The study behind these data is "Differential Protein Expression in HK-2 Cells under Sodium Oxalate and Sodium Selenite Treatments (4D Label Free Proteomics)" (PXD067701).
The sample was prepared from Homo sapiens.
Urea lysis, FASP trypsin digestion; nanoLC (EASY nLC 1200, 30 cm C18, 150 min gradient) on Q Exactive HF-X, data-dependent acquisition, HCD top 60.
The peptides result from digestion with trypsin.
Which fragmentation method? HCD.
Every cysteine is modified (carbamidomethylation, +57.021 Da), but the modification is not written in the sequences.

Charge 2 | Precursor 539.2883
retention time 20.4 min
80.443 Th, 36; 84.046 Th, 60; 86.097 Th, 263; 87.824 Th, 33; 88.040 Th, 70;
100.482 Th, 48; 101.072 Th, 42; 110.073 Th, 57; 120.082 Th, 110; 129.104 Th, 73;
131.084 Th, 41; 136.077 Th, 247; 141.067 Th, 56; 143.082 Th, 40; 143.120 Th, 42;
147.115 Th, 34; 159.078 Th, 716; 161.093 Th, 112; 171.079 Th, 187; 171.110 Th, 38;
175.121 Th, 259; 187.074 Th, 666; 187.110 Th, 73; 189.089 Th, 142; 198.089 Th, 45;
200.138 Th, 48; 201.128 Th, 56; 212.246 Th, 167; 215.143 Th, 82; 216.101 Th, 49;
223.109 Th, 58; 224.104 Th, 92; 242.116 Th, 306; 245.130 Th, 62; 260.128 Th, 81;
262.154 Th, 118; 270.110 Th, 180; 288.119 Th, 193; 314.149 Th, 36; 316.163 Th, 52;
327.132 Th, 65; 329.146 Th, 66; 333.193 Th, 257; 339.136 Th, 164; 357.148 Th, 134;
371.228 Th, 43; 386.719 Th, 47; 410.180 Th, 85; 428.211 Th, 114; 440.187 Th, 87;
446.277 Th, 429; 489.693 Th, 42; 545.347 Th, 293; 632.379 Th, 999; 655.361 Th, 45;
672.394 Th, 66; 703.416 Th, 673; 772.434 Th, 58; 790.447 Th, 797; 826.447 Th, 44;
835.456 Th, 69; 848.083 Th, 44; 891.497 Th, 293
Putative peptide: DATSASVLASR
Estimated confidence: almost certain
Mods: none
Mass error: +14.7 ppm
Explained intensity: 72%
Cleavages seen: 9 of 10
Source protein: Protein disulfide-isomerase A4 (PDIA4, P13667)
Species: Homo sapiens
Specificity: one end was not made by the enzyme
Stretches of unproven order: D1-A2
Fragment ions: {"y6": 632.379, "y8": 790.447, "a2": 159.078, "y7": 703.416, "b2": 187.074, "y4": 446.277, "y9": 891.497, "y5": 545.347, "immonium L/I": 86.097, "y1": 175.121, "y3": 333.193, "b3": 288.119, "internal TS-H2O": 171.079, "b3-H2O": 270.110, "internal TS": 189.089, "b4-H2O": 357.148, "y2": 262.154, "internal TS-CO": 161.093, "a3": 260.128, "internal SV": 187.110, "a1": 88.040, "y2-NH3": 245.130, "y8-H2O": 772.434, "y3-NH3": 316.163, "y8-H2O++": 386.719}